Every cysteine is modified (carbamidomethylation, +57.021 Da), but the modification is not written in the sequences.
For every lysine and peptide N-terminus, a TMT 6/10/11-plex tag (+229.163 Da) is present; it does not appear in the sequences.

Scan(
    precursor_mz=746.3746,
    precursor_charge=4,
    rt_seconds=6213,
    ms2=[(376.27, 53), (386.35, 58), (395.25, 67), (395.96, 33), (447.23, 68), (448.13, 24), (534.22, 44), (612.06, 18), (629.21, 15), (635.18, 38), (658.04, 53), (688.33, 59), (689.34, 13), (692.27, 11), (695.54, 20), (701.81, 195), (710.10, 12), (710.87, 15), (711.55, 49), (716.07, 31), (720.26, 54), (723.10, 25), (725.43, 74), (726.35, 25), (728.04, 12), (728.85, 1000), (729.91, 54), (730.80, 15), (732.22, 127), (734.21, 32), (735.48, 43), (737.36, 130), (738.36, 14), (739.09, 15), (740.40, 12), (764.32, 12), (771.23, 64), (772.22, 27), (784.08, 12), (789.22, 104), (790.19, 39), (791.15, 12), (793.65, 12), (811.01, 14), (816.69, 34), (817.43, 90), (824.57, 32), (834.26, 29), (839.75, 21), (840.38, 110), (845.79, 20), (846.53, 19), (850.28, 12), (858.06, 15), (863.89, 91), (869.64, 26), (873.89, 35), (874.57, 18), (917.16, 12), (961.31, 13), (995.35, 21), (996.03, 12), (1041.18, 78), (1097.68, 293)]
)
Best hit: SESTFEHQLETEVSSCLPGTSAK - 99%
PTMs: only the fixed ones; Precursor error: -0.0 ppm; Matched intensity: 53%; Cleavages seen: 8 of 22; Organism: Mus musculus; Precursor neutral mass: 2981.469 Da; Order not fixed by the main ion series: S1-S3, T4-E12, S14-L17, P18-G19
Fragment assignments: y1+ 376.27, y6++ 395.25, y2+ 447.23, y2+ isotope 448.13, y3+ 534.22, y4+ 635.18, y18-H2O+++ 728.85, y6+ 789.22, y6+ isotope 790.19, y20+++ 817.43, b12++ 824.57, y21-H2O+++ 840.38, b13++ 873.89, b17++ 1097.68

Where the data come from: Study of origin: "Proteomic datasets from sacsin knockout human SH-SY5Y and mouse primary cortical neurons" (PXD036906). The sample comes from Mus musculus. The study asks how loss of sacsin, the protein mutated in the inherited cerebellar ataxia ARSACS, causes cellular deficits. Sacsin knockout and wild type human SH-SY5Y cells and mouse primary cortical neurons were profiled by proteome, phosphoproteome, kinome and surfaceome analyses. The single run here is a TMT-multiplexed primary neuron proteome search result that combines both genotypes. Digested with trypsin. The peptide ions were fragmented by CID. Fragments were measured at unit resolution, so match them within 0.5 m/z.